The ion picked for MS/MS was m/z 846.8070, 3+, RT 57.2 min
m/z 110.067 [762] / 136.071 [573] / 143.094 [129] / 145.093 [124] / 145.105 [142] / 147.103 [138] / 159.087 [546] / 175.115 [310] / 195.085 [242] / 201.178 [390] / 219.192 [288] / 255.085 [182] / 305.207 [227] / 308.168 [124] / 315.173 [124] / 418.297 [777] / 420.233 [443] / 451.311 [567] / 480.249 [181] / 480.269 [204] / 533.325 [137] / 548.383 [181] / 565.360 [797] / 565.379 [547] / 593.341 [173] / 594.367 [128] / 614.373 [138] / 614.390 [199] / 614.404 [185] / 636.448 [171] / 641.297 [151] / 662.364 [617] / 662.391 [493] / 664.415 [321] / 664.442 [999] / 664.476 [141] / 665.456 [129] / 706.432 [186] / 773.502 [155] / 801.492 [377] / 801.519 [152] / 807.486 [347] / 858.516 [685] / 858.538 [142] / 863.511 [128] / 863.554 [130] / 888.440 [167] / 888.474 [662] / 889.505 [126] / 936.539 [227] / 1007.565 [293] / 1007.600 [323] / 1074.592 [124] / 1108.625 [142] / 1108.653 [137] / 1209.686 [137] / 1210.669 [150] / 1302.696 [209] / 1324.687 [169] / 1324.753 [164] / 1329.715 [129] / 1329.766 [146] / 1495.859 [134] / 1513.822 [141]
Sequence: [iTRAQ8plex]-IFVHGLGWDTTAETLISAFR (0.99)
Mods: an iTRAQ 8-plex tag on the N-terminus
Elemental formula: C111[13C]7H180N29[15N]O32
Calculated mass: 2537.3585 Da
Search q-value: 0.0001
From protein: RRM domain-containing protein (Ahy_B06g083775, A0A444YQM0)
Neutral mass: 2537.399 Da
Annotated peaks: 418.30 b1; 480.25 y4; 565.36 b2; 593.34 y5; 636.45 a3; 664.44 b3; 706.43 y6; 773.50 a4; 801.49 b4; 807.49 y7; 858.52 b5; 1007.57 y9; 1324.69 y12; 1329.72 b9; 1513.82 b11-H2O

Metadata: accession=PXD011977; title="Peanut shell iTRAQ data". Sample origin: Arachis hypogaea. Sample conditions: run type: fraction series; material: shell; extract: high-pH reversed-phase peptide fraction; itraq channels: mixed treatment conditions. Digest: trypsin. The spectra were recorded on TripleTOF 5600.